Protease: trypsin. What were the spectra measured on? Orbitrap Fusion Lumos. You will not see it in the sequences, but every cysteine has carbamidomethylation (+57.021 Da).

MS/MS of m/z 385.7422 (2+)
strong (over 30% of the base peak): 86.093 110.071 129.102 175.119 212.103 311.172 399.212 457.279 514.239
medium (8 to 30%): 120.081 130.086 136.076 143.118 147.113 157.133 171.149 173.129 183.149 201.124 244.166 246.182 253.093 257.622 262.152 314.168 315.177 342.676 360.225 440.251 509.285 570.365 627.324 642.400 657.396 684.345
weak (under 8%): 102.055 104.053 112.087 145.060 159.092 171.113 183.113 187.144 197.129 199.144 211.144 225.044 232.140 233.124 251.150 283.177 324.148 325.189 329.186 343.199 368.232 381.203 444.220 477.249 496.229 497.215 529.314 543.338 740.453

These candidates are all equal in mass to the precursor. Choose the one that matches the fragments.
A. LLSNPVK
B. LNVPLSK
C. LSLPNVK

C = LSLPNVK. Number of matched b and y ions: 4 for A, 2 for B and 7 for C.

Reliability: almost certain, 99%
Peak annotations:
  147.113 y1
  246.182 y2
  360.225 y3
  457.279 y4
  570.365 y5
  657.396 y6
  201.124 b2
  129.102 y1-H2O
  130.086 y1-NH3
  343.199 y3-NH3
  440.251 y4-NH3
  183.113 b2-H2O
  173.129 a2
  311.172 int. PNV
  325.189 int. LPN